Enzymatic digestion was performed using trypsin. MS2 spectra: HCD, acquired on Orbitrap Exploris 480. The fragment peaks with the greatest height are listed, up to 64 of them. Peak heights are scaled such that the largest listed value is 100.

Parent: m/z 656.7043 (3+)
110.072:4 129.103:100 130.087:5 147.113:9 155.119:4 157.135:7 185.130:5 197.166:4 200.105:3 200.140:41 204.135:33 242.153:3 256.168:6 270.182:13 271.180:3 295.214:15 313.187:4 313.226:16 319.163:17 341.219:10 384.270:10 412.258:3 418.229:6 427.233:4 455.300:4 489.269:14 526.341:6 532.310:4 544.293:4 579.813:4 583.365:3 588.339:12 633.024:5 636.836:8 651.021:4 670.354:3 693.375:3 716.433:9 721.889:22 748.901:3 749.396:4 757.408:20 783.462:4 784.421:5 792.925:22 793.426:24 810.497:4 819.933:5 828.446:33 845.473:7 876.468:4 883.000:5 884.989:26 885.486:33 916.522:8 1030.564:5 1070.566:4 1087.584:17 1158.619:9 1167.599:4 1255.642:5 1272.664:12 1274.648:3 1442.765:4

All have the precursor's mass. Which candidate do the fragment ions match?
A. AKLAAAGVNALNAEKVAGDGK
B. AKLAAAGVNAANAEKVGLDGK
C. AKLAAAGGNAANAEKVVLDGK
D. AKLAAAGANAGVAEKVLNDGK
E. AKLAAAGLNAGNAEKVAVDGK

Answer: E, AKLAAAGLNAGNAEKVAVDGK. Matching the b and y ions to the spectrum gives 16 for A, 22 for B, 16 for C, 16 for D and 30 for E.

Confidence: very high, 99%
Assignments: 129.103 y1-H2O, 130.087 y1-NH3, 147.113 y1, 157.135 internal LA-CO, 185.130 internal LA, 200.105 internal AAG, 200.140 b2, 204.135 y2, 242.153 internal AGL, 256.168 internal LAA, 270.182 internal VAV, 295.214 b3-H2O, 313.187 internal AAGL, 313.226 b3, 319.163 y3, 418.229 y4, 455.300 b5, 489.269 y5, 526.341 b6, 544.293 y11^2+, 579.813 y12^2+, 583.365 b7, 588.339 y6, 633.024 y20^3+, 636.836 y13^2+, 651.021 p-NH3^3+, 693.375 y14^2+, 716.433 y7, 721.889 y15^2+, 748.901 y16-NH3^2+, 749.396 y16-NH3^2+ M+1, 757.408 y16^2+, 784.421 y17-NH3^2+, 792.925 y17^2+, 793.426 y17^2+ M+1, 810.497 b9, 819.933 y18-NH3^2+, 828.446 y18^2+, 845.473 y8, 876.468 y19-NH3^2+, 883.000 b19^2+, 884.989 y19^2+, 885.486 y19^2+ M+1, 916.522 y9, 1030.564 y10, 1070.566 y11-NH3, 1087.584 y11, 1158.619 y12, 1255.642 y13-NH3, 1272.664 y13, 1442.765 y15